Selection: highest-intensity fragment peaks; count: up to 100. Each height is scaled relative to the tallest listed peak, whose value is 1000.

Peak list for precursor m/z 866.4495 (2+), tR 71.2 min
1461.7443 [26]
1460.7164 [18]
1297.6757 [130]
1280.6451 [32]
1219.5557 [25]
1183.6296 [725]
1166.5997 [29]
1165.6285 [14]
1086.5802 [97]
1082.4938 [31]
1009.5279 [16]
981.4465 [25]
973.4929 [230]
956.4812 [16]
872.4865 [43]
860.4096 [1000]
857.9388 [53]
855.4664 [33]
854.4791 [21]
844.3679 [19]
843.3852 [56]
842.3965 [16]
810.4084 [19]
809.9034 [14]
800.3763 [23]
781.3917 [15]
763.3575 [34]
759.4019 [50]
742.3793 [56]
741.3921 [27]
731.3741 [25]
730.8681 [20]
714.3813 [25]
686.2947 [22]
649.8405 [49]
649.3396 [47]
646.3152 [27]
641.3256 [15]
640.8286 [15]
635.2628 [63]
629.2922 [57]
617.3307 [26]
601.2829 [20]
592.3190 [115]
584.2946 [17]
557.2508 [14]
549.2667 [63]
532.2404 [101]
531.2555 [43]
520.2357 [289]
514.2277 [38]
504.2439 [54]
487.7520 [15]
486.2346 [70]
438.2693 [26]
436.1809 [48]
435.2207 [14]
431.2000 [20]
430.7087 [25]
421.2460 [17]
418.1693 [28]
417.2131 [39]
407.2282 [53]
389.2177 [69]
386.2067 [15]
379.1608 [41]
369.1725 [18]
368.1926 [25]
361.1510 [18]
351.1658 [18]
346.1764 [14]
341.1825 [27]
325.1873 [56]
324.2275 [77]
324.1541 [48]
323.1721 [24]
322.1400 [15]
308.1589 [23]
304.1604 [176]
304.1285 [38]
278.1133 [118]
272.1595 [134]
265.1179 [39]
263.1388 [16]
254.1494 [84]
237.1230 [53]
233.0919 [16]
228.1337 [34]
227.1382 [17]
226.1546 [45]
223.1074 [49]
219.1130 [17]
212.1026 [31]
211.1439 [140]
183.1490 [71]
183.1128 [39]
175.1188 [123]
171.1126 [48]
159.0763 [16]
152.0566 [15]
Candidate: LGTYNPLLPKDSEER, 99%
Modified residues: none
Molecular formula: C76H122N20O26
Error: +0.3 ppm
Intensity explained: 84%
Cleavages seen: 13 of 14
Source protein: Small ribosomal subunit protein bS16 (rpsP, Q5LNF2)
Organism: Ruegeria pomeroyi
Identified fragments:
175.1188	y1
304.1604	y2
520.2357	y4
635.2628	y5
763.3575	y6
860.4096	y7
430.7087	y7^2
973.4929	y8
1086.5802	y9
1183.6296	y10
592.3190	y10^2
1297.6757	y11
649.3396	y11^2
730.8681	y12^2
781.3917	y13^2
809.9034	y14^2
171.1126	b2
272.1595	b3
435.2207	b4
549.2667	b5
646.3152	b6
759.4019	b7
872.4865	b8
842.3965	y7-18
843.3852	y7-17
1165.6285	y10-18
1166.5997	y10-17
1280.6451	y11-17
640.8286	y11-17^2
254.1494	b3-18
417.2131	b4-18
531.2555	b5-18
532.2404	b5-17
629.2922	b6-17
741.3921	b7-18
742.3793	b7-17
854.4791	b8-18
855.4664	b8-17
407.2282	a4
857.9388	prec-17^2
159.0763	GT internal
183.1490	PL-28 internal
211.1439	PL internal
212.1026	NP internal
226.1546	PK internal
237.1230	TY-28 internal
265.1179	TY internal
278.1133	YN internal
304.1285	GTY-18 internal
322.1400	GTY internal
324.2275	PLL internal
325.1873	NPL internal
341.1825	PKD internal
361.1510	TYN-18 internal
379.1608	TYN internal
436.1809	GTYN internal
438.2693	NPLL internal
686.2947	PKDSEE internal
641.3256	y11-17^2+i
649.8405	y11^2+i
731.3741	y12^2+i
810.4084	y14^2+i

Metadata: Species listed for the study: Alteromonas macleodii and Ruegeria pomeroyi DSS-3. Conditions of this sample: strain: DSS-3; material: cells; medium: glucose + acetate. The protease used was trypsin. Data were collected on Orbitrap Fusion.